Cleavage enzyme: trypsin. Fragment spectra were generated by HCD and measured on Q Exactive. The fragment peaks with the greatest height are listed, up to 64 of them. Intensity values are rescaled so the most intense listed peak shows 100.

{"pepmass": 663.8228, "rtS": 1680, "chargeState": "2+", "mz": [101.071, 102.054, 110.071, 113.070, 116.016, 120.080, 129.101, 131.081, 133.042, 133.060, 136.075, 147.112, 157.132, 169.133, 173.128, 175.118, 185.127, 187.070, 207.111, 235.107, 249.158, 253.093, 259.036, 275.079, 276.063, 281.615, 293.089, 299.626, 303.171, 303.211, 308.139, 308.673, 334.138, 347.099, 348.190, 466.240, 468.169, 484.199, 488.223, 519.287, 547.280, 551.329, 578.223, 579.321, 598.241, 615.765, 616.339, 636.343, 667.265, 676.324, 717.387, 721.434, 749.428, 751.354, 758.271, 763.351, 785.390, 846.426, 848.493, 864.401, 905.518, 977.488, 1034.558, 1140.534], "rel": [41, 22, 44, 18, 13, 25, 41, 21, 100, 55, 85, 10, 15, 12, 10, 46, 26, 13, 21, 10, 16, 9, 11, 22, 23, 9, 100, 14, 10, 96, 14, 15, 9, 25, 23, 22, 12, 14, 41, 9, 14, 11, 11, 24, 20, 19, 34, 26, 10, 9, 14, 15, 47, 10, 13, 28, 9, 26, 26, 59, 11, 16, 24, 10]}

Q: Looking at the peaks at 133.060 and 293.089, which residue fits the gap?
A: With a residue mass of 160.031, cysteine (C) with carbamidomethylation matches the gap of 160.029.

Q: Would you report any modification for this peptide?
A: Yes. Modification list: carbamidomethylation on C11.

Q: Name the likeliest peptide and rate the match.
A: VTQHLGIVGEC(+57.02)N (firm, 99%)

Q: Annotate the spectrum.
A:
  133.042 imm(C(cam))
  293.089 y(2)
  133.060 y(1)
  749.428 b(7)
  110.071 imm(H)
  101.071 imm(Q)
  636.343 b(6)
  848.493 b(8)
  347.099 int. GEC(+57.02)
  1034.558 b(10)
  579.321 b(5)
  276.063 y(2)-NH3
  275.079 y(2)-H2O
  466.240 b(4)
  102.054 imm(E)
  721.434 a(7)
  905.518 b(9)
  551.329 a(5)
  578.223 y(5)
  173.128 a(2)

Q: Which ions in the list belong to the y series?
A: y1, y2 and y5.

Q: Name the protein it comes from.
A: Multifunctional protein CAD (CAD, P27708), residues 655 to 666.

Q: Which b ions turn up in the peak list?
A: b4, b5, b6, b7, b8, b9 and b10.